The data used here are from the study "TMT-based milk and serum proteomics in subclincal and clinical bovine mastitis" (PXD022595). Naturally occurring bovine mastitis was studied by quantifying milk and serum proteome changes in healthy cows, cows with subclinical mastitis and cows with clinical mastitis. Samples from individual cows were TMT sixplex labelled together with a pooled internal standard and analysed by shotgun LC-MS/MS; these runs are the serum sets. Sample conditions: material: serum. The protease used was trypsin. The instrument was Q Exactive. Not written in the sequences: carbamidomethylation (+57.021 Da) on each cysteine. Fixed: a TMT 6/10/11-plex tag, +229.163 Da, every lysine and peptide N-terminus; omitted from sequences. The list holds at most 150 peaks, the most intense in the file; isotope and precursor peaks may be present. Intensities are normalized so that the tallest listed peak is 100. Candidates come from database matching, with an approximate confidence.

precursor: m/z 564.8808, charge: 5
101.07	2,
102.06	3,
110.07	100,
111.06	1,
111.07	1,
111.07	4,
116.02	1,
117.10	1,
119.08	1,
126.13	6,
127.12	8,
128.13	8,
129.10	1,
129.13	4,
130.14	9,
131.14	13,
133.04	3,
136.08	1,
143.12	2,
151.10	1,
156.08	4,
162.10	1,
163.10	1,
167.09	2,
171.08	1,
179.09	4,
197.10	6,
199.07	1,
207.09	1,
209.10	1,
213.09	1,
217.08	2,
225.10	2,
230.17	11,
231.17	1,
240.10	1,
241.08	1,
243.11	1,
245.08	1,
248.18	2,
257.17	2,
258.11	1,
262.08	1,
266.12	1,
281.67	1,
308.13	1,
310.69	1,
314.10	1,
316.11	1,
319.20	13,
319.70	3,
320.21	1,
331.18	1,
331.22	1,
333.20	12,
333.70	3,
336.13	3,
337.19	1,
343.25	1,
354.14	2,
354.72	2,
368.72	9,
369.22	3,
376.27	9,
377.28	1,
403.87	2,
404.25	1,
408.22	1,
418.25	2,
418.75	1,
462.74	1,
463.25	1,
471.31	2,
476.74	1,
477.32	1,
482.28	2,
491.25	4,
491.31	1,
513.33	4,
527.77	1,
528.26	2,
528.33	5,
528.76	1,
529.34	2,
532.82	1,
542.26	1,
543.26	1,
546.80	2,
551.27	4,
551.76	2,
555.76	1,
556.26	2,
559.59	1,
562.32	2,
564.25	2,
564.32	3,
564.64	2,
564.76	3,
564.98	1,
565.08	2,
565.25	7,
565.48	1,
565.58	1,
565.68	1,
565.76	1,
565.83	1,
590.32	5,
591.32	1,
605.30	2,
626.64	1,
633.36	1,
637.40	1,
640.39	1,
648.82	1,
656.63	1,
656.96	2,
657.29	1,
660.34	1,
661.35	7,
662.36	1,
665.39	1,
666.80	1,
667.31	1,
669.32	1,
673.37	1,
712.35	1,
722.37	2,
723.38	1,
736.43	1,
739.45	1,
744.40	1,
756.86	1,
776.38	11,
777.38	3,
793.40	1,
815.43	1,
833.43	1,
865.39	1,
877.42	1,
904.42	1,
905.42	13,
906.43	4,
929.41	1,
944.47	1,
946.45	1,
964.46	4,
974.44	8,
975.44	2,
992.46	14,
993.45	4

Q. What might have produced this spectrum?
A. LQGHAVQETDDTSHQEAACHK
Conf.: 99%
Other possibilities: none found

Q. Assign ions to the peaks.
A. 101.07 (Imm-Q); 102.06 (Imm-E); 110.07 (Imm-H); 111.07 (Imm-H isotope); 126.13 (reporter); 127.12 (reporter); 128.13 (reporter); 129.13 (reporter); 130.14 (reporter); 131.14 (reporter); 133.04 (Imm-C(cam)); 197.10 (internal SH-CO); 199.07 (internal TD-H2O); 207.09 (internal SH-H2O); 209.10 (internal HA); 217.08 (internal TD); 225.10 (internal SH); 230.17 (tag ion); 231.17 (tag ion isotope); 240.10 (internal QE-H2O); 257.17 (y2++); 258.11 (internal QE); 266.12 (internal HQ); 333.20 (b4++); 333.70 (b4++ isotope); 337.19 (y3++); 343.25 (b1+); 368.72 (b5++); 369.22 (b5++ isotope); 376.27 (y1+); 377.28 (y1+ isotope); 403.87 (y8+++); 408.22 (y5++); 418.25 (b6++); 418.75 (b6++ isotope); 471.31 (b2+); 482.28 (b7++); 513.33 (y2+); 527.77 (y7-H2O++); 528.26 (y7-NH3++); 528.33 (b3+); 528.76 (y7-NH3++ isotope); 529.34 (b3+ isotope); 546.80 (b8++); 605.30 (y8++); 637.40 (a4+); 648.82 (y9++); 665.39 (b4+); 669.32 (b16+++); 673.37 (y3+); 712.35 (b11++); 736.43 (b5+); 744.40 (y4+); 756.86 (y11++); 929.41 (y14++)

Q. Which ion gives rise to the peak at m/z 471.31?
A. m/z 471.31 is b2+: the first 2 residues (LQ), charge 1+.